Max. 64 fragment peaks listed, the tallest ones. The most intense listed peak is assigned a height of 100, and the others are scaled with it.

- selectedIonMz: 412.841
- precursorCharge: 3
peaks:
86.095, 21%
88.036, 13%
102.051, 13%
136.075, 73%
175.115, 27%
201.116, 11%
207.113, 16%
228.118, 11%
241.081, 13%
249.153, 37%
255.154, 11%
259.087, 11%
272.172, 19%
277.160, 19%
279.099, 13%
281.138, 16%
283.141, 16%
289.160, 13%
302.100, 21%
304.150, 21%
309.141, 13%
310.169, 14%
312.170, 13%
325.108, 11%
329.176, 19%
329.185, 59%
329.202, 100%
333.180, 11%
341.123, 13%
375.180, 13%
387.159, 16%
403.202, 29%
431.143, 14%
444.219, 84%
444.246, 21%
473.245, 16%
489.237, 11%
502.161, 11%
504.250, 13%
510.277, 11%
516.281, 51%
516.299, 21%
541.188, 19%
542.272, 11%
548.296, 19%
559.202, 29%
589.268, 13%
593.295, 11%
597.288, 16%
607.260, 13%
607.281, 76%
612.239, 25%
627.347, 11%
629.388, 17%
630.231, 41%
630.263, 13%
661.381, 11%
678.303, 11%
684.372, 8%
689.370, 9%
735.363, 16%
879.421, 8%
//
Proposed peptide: DGEEAGAYDGPR
Match confidence: very strong, 99%
Formula: C50H73N15O22 | Calculated monoisotopic mass: 1235.5055 Da | Matched intensity: 32% | Source protein: Protein disulfide-isomerase A3 (PDIA3, P30101) | Residues: 108-119 | Observed mass: 1235.501 Da | Residues the ladder does not order: D1-E3, A5-G6, D9-G10, P11-R12
Assignments:
y4 444.219
y5 607.281
Imm-Y 136.075
b7 630.231
b6 559.202
b3 302.100
y5^2+ 304.150
b6-H2O 541.188
y2 272.172
b4 431.143
y5-H2O 589.268
y3-NH3 312.170

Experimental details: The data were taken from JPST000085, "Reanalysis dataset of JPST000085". Source organism: Homo sapiens. Experimental condition: strain: 585A1 induced pluripotent stem cell line; material: cells. Digestion of the proteins employed trypsin. Instrument for these spectra: TripleTOF 5600.